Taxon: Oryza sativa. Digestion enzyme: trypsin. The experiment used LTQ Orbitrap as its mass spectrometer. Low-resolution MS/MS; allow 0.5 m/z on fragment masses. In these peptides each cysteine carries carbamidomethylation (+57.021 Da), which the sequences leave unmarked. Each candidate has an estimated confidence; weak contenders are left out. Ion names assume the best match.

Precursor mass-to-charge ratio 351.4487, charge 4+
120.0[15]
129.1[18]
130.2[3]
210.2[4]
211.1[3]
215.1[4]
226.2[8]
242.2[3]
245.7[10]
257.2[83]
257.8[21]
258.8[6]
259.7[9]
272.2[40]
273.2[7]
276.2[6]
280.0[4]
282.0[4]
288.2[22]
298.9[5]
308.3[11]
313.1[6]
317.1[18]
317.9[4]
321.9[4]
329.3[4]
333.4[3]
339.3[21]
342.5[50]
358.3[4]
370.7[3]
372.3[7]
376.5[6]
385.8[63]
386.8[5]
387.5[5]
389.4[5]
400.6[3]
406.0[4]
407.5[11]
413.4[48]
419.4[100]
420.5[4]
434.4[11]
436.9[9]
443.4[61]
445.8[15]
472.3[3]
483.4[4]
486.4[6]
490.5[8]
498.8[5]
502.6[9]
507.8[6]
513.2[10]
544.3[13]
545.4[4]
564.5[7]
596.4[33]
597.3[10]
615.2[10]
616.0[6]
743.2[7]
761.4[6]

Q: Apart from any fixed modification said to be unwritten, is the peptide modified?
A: Negative.

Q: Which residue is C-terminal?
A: Arginine, i.e. R.

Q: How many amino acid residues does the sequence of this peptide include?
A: It contains 12 residues.

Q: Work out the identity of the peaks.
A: 272.2 = y2, 513.2 = y4, 257.2 = y4++, 385.8 = y7++, 443.4 = y8++, 507.8 = y9++, 564.5 = y10++, 419.4 = y11+++, 276.2 = b2, 389.4 = b3, 259.7 = b4++, 317.1 = b5++, 761.4 = b7, 445.8 = b8++, 502.6 = b9++, 434.4 = y8-H2O++, 436.9 = b8-H2O++, 615.2 = b11++ or b5-H2O, 120.0 = immonium F

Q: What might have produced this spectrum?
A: FKLEDGAEIKPR
Assignment confidence: 0.99

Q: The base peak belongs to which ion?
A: Identity of m/z 419.4: y11+++ - the last 11 residues (KLEDGAEIKPR), charge 3+.

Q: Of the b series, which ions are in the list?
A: b2, b3, b4, b5, b7, b8 and b9.

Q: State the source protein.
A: Tripeptidyl-peptidase 2 (TPP2, Q6ESI7), residues 930 to 941; it is shared, with other genes numbering 2.

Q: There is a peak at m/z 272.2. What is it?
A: Identity of m/z 272.2: y2 - the last 2 residues (PR), charge 1+.